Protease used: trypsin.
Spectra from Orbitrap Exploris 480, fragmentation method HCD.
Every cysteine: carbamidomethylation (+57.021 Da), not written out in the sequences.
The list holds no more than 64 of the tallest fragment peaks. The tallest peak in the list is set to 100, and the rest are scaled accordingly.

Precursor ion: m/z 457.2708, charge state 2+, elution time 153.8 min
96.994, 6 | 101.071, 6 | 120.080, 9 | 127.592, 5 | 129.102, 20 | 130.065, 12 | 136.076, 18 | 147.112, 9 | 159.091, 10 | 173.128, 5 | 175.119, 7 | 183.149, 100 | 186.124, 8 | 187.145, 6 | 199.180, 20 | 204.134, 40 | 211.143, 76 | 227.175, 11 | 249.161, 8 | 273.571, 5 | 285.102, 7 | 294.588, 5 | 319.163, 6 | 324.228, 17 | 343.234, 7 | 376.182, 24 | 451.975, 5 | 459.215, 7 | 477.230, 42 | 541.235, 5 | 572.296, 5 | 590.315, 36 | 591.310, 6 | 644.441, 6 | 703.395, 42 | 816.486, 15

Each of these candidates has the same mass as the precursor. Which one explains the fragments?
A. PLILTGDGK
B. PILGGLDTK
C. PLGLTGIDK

A
How many b and y ions does each candidate match? 10 for A, 6 for B and 4 for C.

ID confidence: 99%
Fragment annotation:
- y1, 147.112
- y2, 204.134
- y3, 319.163
- y4, 376.182
- y5, 477.230
- y6, 590.315
- y7, 703.395
- y8, 816.486
- b2, 211.143
- b3, 324.228
- y1-18, 129.102
- y2-18, 186.124
- y5-18, 459.215
- y6-18, 572.296
- a2, 183.149
- LI-28 internal, 199.180
- LI internal, 227.175